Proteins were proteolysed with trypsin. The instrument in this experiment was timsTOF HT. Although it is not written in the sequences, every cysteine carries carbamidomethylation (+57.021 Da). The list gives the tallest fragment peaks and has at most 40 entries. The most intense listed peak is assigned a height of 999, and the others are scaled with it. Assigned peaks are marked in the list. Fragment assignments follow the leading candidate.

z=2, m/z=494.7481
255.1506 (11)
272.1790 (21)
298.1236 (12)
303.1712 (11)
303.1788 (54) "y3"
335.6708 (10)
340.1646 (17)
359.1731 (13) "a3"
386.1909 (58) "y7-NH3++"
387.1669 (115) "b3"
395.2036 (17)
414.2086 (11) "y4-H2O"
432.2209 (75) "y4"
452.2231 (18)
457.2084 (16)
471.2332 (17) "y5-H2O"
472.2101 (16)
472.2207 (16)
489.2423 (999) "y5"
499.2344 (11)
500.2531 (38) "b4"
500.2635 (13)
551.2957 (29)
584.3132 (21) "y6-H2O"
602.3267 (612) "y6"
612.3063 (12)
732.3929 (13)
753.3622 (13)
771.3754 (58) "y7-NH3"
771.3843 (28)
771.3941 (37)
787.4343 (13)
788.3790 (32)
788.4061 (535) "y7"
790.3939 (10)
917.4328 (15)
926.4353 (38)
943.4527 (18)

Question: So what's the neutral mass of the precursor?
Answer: 987.482 Da, i.e. (m/z − 1.00728) × 2.

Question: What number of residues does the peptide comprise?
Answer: Residues: 9.

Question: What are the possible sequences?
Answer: AEWLGEGAR
Conf.: 99%
Competing matches: n/a

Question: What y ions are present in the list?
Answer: y3, y4, y5, y6 and y7.